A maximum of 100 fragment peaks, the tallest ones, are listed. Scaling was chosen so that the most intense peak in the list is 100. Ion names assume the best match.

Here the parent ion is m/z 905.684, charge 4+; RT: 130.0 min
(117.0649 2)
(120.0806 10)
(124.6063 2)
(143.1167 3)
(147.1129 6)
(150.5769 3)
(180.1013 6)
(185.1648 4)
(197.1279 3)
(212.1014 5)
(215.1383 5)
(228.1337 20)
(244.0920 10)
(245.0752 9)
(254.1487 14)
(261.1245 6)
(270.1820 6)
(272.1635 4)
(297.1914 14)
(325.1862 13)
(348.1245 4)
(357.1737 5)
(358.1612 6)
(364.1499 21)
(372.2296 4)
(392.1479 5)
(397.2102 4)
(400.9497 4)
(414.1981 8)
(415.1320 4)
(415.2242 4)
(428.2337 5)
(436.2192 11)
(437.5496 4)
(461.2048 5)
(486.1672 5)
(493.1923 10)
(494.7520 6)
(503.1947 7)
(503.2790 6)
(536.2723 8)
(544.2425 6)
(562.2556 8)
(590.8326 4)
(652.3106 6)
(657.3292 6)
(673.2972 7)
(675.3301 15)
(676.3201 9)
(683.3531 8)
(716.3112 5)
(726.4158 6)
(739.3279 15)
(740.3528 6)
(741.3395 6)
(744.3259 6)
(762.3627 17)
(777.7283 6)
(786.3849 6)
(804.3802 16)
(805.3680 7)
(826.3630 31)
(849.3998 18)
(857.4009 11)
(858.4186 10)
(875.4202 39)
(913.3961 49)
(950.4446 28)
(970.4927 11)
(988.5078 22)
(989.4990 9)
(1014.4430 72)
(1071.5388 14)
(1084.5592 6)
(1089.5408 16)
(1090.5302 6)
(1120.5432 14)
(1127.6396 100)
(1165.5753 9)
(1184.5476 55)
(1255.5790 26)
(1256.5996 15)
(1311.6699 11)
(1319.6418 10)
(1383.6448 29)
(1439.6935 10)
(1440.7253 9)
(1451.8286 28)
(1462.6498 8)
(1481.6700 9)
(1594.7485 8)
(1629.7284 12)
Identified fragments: 1014.4430 y10 | 1184.5476 y12 | 913.3961 y9 | 875.4202 b8 | 826.3630 y8 | 1383.6448 y15 | 950.4446 y10-CH4SO | 1255.5790 y13 | 988.5078 b9 | 364.1499 internal TFD | 849.3998 y9-CH4SO | 762.3627 y8-CH4SO | 804.3802 b7 | 1089.5408 b10 | 739.3279 y7 | 675.3301 b6 | 1120.5432 y12-CH4SO | 1071.5388 b10-H2O | 1629.7284 y17 | 970.4927 b9-H2O | 857.4009 b8-H2O | 436.2192 y4 | 493.1923 internal TFDE | 1319.6418 y15-CH4SO | 244.0920 internal QD | 120.0806 imm(F) | 245.0752 internal DE | 414.1981 internal GIQD | 562.2556 b5 | 358.1612 internal DEL | 261.1245 b2 | 544.2425 b5-H2O | 657.3292 b6-H2O | 270.1820 internal LVG | 147.1129 y1 | 461.2048 b4 | 215.1383 internal TL | 392.1479 internal FDE | 397.2102 b4-CH4SO | 272.1635 y3-NH3 | 348.1245 internal M[Oxidation]EA | 197.1279 b2-CH4SO
Peptide call: LM[Oxidation]EATLEAITFDELVGIQDMGAAGLTSSSSEM[Oxidation]AAK
Match confidence: 99%
Other candidates: none found
Modified residues: oxidation on M2 and oxidation on M32
Molecular formula: C152H251N37O58S3
Theoretical neutral mass: 3618.6991 Da
Matched intensity: 59%
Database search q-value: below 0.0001
From protein: Phosphoribosylformylglycinamidine synthase subunit PurL (purL, P65900)
Position in protein: 255-289
Protein's organism: Staphylococcus aureus
Residues the ladder does not order: L1-M2, E3-A4, F11-Q18, D19-M20, G21-A22, G24-L25, S29-E31, M32-A34

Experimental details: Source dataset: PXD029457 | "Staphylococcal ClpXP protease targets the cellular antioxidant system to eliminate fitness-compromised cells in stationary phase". Species of origin: Staphylococcus aureus. Enzyme used for proteolysis: trypsin. The instrument in this experiment was Orbitrap Fusion Lumos.